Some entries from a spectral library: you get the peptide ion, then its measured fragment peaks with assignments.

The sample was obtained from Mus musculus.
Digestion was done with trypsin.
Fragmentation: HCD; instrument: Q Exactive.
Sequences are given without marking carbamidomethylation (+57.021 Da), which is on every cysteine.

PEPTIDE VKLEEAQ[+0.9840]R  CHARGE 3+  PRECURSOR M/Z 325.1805
70.065 91
72.081 999 imm. V
74.060 23
84.045 169 imm. E-H2O
84.081 669 imm. K-NH3
86.097 320 imm. L/I
101.107 41 imm. K
102.055 228 imm. E
112.087 31 imm. R-NH3
115.086 22
116.070 40
120.080 103
129.102 630
130.049 34
155.081 40
158.092 54 y1-NH3
173.091 27 int EA-CO
175.118 342 y1
188.102 21 y3++
195.112 22
197.164 64
201.086 34 int EA
204.474 44
204.486 36
211.628 26
213.122 27
215.138 45 int LE-CO
224.175 37
225.159 28
228.170 36 b2
242.185 42 int KL
243.133 46 int LE
247.147 49
269.123 30
286.151 56 y2-H2O
287.134 36 y2-NH3
288.202 21
297.843 92
303.155 22
303.518 27
304.160 215 y2
339.201 26
340.160 25
358.170 22 y3-NH3
371.227 24 int KLE
372.175 22 int LEE
373.207 26
375.197 296 y3
384.234 40
399.223 44
420.216 36
428.729 83 y7-H2O++
429.225 62 y7-NH3++
437.734 103 y7++
486.229 100 y4-H2O
500.270 24 int KLEE
501.267 21
504.240 129 y4
597.261 93
615.272 73 y5-H2O
633.282 182 y5
710.343 31
728.355 51 y6-H2O
746.365 161 y6
Estimated probability: 99%

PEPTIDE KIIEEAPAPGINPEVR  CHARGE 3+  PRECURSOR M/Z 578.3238
120.080 57
127.086 71 int PG-CO
129.102 206
130.086 59
136.075 73
141.102 66 int AP-CO
147.112 56
155.081 491 int PG
155.117 74
158.092 53 y1-NH3
167.081 53
169.096 94 int AP
175.118 243 y1
183.148 44
197.163 62
211.143 49
212.102 56 int NP
215.138 74 int IE-CO
224.102 54
227.101 72 int PE
240.170 109
243.133 52 int IE
250.644 79 y4++
268.165 126 int PGI
274.186 420 y2
290.639 75
302.874 110
316.186 53
326.170 45 int PEV
330.128 59 int EEA
337.186 72 int APAP
355.268 52 b3
382.208 213 int PGIN
382.280 59
403.228 52 y3
432.731 46 y8-NH3++
441.245 664 y8++
443.211 101 int IEEA
483.254 104 y4-NH3
484.313 45 b4
500.281 881 y4
556.296 45
597.298 159 y5-NH3
611.302 46
613.354 193 b5
614.323 710 y5
625.291 110
652.407 50
656.398 143 a6
666.380 86 b6-H2O
684.391 878 b6
689.098 47
710.404 74
727.406 258 y6
739.393 50
784.429 717 y7
824.485 83 a8
834.469 50 b8-H2O
852.480 481 b8
864.453 45 y8-NH3
881.481 999 y8
952.517 91 y9
1006.551 188 b10
1049.570 58 y10
Estimated probability: 99%